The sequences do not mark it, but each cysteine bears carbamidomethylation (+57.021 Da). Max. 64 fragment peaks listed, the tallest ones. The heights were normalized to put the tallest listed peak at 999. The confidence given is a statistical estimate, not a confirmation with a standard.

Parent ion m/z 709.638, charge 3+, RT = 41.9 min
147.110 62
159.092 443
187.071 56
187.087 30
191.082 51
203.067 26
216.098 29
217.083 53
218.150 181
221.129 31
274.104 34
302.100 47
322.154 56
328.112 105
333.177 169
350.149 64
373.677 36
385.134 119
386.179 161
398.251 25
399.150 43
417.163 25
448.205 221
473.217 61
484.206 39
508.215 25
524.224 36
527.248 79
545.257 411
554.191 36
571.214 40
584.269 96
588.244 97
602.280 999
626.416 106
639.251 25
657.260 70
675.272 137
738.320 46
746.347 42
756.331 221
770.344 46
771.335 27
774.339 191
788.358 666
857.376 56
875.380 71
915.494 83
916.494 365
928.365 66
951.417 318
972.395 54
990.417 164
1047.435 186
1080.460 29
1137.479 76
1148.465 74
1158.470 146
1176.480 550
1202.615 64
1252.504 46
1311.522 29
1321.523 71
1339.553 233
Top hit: TFHSDSVTDGEYWGPN(deam)DAK
P(correct): 99%
Competing matches: none
Mods: deamidation on N16; Calculated mass: 2125.8865 Da; Cleavages seen: 16 of 18; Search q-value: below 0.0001; Source protein: Methyltransferase (SMACR_09545, A0A8S8ZWZ3); Residues: 102-120; Taxon: Sordaria macrospora; Order not shown by the fragments: T1-H3
Explained peaks: [(602.280, "y6"), (788.358, "y7"), (1176.480, "b11"), (159.092, "immonium W"), (545.257, "y5"), (951.417, "y8"), (1339.553, "b12"), (448.205, "y4"), (756.331, "b7-18"), (774.339, "b7"), (1047.435, "b10"), (218.150, "y2"), (333.177, "y3"), (990.417, "b9"), (386.179, "b3"), (1158.470, "b11-18"), (675.272, "b6"), (385.134, "GPN(deam)D internal"), (328.112, "PN(deam)D internal"), (588.244, "b5"), (584.269, "y6-18"), (527.248, "y5-18"), (1137.479, "y10"), (875.380, "b8"), (1321.523, "b12-18"), (657.260, "b6-18"), (350.149, "YW internal"), (147.110, "y1"), (473.217, "b4"), (187.071, "GE internal"), (857.376, "b8-18"), (322.154, "YW-28 internal"), (972.395, "b9-18"), (217.083, "TD internal"), (302.100, "DGE internal"), (1252.504, "y11"), (770.344, "y14^2"), (399.150, "PN(deam)DA internal"), (746.347, "a7"), (524.224, "b10^2"), (274.104, "TDG internal"), (221.129, "a2"), (1080.460, "y9"), (771.335, "y7-17"), (203.067, "SD internal")]

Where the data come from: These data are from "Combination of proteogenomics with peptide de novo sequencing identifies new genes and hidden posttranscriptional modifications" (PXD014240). Taxonomy: Sordaria macrospora. Recorded for this sample: strain: R19027 (wild type); genotype: wild type; genome: PRJNA391581; material: mycelium; time: 7 days; medium: BMM liquid medium; method: trypsin digestion, pH 8. Proteolysis: trypsin.